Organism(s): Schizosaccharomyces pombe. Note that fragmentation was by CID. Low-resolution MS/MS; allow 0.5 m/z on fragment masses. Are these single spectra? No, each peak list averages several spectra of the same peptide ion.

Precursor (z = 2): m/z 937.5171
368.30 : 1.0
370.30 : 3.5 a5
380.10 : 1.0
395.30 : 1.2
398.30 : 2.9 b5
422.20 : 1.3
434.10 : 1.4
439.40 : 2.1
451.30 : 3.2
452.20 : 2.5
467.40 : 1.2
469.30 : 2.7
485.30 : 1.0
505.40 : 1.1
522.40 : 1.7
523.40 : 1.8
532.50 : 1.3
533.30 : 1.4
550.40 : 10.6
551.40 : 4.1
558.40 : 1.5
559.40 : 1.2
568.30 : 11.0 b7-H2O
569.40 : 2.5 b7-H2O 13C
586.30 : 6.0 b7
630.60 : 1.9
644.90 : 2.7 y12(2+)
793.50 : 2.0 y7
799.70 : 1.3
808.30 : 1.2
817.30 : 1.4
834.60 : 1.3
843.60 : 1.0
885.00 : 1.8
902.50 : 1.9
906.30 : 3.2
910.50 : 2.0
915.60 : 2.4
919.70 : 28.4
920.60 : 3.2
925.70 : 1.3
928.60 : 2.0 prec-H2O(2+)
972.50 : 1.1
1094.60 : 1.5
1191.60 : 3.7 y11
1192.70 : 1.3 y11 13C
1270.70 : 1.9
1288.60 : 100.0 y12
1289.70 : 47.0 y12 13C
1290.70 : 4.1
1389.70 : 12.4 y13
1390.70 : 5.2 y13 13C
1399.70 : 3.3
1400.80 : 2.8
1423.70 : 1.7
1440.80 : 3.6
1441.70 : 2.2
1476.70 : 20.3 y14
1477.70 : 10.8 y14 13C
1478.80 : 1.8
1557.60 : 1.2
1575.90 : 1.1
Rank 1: LGAGVSTPPSTLYALEGIK [99%]
Modified residues: none
Theoretical neutral mass: 1873.0197 Da
Share of listed intensity explained: 66%
Protein match: Chromatin structure-remodeling complex subunit rsc4 (rsc4, Q09948)
Location: 462-480
Taxon: Schizosaccharomyces pombe
Order taken from the database: L1-V5, P9-L12, Y13-K19